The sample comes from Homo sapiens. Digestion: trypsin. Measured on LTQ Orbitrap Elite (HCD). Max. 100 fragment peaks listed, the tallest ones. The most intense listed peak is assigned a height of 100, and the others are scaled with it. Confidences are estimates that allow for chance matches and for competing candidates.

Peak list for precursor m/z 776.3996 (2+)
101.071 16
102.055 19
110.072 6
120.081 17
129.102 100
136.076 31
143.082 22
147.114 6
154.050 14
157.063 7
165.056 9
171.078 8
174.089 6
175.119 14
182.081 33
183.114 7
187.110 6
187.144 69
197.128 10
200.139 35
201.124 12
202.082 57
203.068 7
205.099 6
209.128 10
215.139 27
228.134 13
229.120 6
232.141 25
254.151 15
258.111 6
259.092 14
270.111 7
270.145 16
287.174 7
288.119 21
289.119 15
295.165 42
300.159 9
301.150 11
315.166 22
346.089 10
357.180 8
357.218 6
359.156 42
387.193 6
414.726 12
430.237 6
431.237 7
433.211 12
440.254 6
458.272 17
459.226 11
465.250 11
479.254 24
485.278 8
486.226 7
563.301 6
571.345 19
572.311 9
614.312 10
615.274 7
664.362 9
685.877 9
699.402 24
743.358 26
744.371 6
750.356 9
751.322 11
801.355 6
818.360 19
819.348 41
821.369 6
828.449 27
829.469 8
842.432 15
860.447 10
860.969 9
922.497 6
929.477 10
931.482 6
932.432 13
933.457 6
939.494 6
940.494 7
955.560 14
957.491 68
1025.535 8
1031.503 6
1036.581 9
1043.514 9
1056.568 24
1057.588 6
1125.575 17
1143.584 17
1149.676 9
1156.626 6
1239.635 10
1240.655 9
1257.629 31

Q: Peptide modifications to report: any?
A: No, there is none to report.

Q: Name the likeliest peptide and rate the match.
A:
1. TIKDLQEEVSNLY (firm)

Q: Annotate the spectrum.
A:
101.071	imm Q
102.055	imm E
136.076	imm Y
182.081	y1
187.144	a2
197.128	b2-H2O
215.139	b2
295.165	y2
301.150	int VSN
315.166	int SNL
414.726	b7++
440.254	b4-H2O
479.254	b8++
563.301	b10-H2O++
571.345	b5
699.402	b6
828.449	b7
957.491	b8
1056.568	b9
1125.575	b10-H2O
1143.584	b10
1239.635	b11-H2O
1257.629	b11